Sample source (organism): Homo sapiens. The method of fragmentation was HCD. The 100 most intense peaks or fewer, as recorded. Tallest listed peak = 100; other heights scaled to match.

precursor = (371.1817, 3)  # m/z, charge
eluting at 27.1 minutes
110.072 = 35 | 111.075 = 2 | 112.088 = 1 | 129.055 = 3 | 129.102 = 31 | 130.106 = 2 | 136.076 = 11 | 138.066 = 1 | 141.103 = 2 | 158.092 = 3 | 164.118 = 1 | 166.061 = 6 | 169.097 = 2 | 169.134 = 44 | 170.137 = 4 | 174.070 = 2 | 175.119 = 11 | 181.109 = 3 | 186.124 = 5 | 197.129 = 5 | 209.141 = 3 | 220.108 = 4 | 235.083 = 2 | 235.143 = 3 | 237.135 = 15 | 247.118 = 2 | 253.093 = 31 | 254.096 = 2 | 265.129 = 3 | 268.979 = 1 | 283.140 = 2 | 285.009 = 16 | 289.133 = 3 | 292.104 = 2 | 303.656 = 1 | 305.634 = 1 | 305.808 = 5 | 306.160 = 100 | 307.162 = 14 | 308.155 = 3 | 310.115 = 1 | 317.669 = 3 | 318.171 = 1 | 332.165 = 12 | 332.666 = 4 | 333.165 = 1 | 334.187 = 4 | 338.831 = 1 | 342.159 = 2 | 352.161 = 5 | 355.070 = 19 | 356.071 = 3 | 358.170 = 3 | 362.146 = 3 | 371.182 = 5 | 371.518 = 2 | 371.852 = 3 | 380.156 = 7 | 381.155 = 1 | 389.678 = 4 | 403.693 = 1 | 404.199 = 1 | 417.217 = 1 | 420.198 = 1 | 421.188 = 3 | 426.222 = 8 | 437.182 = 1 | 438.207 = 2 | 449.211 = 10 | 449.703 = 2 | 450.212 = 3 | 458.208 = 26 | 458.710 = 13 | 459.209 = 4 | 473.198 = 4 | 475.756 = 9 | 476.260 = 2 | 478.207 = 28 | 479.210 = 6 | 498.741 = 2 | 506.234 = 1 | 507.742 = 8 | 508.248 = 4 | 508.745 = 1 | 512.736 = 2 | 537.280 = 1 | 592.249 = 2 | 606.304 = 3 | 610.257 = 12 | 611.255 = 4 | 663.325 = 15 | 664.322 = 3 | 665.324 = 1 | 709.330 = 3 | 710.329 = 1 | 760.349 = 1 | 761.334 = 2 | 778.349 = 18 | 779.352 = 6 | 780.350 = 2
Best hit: PVHDGKGDMR
Match confidence: very high
Alternatives: none
Modifications: none
Chemical formula: C45H74N16O15S
Theoretical neutral mass: 1110.5240 Da
Precursor mass error: -0.7 ppm
Intensity explained: 71%
Protein's organism: Homo sapiens
Measured neutral mass: 1110.523 Da
Order taken from the database: none
Fragment assignments:
imm. H 110.072
imm. H isotope 111.075
imm. R-NH3 112.088
y1-NH3 158.092
a2 169.134
a2 isotope 170.137
y1 175.119
int(GK) 186.124
b2 197.129
int(VH-CO) 209.141
int(VH) 237.135
int(HD) 253.093
int(HD) isotope 254.096
y2-NH3 289.133
y5 2+ 303.656
y8 3+ 305.808
y2 306.160
y2 isotope 307.162
int(HDG) 310.115
b6 2+ 317.669
b6 2+ isotope 318.171
y6 2+ 332.165
y6 2+ isotope 332.666
y6 2+ 2nd isotope 333.165
b3 334.187
y9 3+ 338.831
int(VHD) 352.161
int(DGKG) 358.170
precursor 3+ 371.182
precursor 3+ isotope 371.518
precursor 3+ 2nd isotope 371.852
y7 2+ 389.678
b8 2+ 403.693
b8 2+ isotope 404.199
y3 421.188
int(HDGK) 438.207
b4 449.211
b4 isotope 450.212
y8 2+ 458.208
y8 2+ isotope 458.710
y8 2+ 2nd isotope 459.209
y4 478.207
y4 isotope 479.210
y9-H2O 2+ 498.741
b5 506.234
y9 2+ 507.742
y9 2+ isotope 508.248
y9 2+ 2nd isotope 508.745
y5 606.304
y6 663.325
y7-H2O 760.349
y7 778.349
y7 isotope 779.352
y7 2nd isotope 780.350